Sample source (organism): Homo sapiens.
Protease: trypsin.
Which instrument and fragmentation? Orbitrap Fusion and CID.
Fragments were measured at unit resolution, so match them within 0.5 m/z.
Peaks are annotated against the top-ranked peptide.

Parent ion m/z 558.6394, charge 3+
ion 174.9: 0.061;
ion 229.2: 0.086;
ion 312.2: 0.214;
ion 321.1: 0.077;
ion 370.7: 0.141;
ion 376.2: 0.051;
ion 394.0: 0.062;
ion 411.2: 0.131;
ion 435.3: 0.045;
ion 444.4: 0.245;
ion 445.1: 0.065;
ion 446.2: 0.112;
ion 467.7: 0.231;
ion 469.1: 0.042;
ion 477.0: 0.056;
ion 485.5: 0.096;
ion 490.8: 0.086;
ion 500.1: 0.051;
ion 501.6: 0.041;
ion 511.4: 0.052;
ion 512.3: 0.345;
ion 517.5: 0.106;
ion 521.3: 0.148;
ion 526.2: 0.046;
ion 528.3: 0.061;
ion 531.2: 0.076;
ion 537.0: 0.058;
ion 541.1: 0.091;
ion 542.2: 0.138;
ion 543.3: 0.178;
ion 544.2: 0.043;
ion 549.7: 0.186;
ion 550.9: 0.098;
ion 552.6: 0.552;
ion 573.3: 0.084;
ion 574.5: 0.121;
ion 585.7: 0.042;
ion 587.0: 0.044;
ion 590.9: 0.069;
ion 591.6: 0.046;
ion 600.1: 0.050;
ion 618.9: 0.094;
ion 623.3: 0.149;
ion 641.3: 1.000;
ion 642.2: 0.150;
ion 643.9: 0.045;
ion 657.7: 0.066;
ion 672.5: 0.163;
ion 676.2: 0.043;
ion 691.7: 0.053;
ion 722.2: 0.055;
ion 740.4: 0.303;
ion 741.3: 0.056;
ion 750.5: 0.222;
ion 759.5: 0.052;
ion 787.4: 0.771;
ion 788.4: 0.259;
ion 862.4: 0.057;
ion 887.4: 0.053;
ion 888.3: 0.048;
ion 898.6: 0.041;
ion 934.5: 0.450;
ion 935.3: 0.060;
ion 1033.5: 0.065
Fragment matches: {"y2": 312.2, "y3": 411.2, "y4": 512.3, "y5": 641.3, "y6": 740.4, "y6++": 370.7, "y7": 887.4, "y7++": 444.4, "b2": 446.2, "b4": 672.5, "b5": 787.4, "b6": 934.5, "b6++": 467.7, "b7": 1033.5, "b7++": 517.5, "b11++": 750.5, "y5-H2O or b9-H2O++": 623.3, "p-H2O+++": 552.6, "y5 iso1": 642.2, "b5 iso1": 788.4, "b6 iso1": 935.3}
Candidate: [TMT6plex]-ESLLN[Deamidated]FVETVHR
Est. probability: 0.99
Error: -1.4 ppm
Intensity explained: 65%
Backbone bonds with an ion: 9 of 11
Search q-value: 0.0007
From protein: Carboxypeptidase Z (CPZ, Q66K79)
Location: 493-504
Observed mass: 1672.896 Da